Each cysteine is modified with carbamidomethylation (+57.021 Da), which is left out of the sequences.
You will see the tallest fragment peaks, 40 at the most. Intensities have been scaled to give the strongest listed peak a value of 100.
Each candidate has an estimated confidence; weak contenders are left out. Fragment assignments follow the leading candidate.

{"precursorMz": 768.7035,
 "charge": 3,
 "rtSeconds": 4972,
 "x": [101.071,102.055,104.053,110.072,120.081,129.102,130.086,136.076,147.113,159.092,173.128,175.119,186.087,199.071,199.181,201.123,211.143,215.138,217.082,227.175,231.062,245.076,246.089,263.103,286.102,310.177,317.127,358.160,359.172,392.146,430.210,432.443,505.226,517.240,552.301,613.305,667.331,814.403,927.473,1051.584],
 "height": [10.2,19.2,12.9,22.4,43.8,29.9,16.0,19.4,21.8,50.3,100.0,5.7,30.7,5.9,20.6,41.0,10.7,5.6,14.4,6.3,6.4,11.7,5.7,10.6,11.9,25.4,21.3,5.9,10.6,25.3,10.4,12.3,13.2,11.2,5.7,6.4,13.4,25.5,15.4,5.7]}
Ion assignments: a2 = 173.128; imm(F) = 120.081; b2 = 201.123; internal AN = 186.087; y1-H2O = 129.102; y6 = 814.403; y2 = 310.177; internal FDE = 392.146; y1 = 147.113; internal ANM = 317.127; internal LI-CO = 199.181; imm(Y) = 136.076; imm(E) = 102.055; y1-NH3 = 130.086; y7 = 927.473; internal DT = 217.082; y5 = 667.331; internal EIFD = 505.226; imm(M) = 104.053; internal DE = 245.076; b5 = 517.240; internal FD = 263.103; internal ANML = 430.210; internal DD = 231.062; b6-NH3 = 613.305; internal LI = 227.175; internal DEL = 358.160; internal DT-H2O = 199.071; y4 = 552.301; internal NM = 246.089
Best candidate: TVANMLIDDTSSEIFDELYK (0.90)
Elemental formula: C101H158N22O37S
Theoretical neutral mass: 2303.0879 Da
Precursor error: +0.3 ppm
Bond coverage: 8 of 19
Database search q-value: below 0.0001
Source protein: Tumor necrosis factor alpha-induced protein 8-like protein 3 (Tnfaip8l3, Q3TBL6)
Measured neutral mass: 2303.089 Da

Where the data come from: The sample originates from Mus musculus. Sample details: strain: C57BL/6J; material: hippocampus; time: 7 days after status epilepticus induction. Enzyme: trypsin. MS instrument: Q Exactive.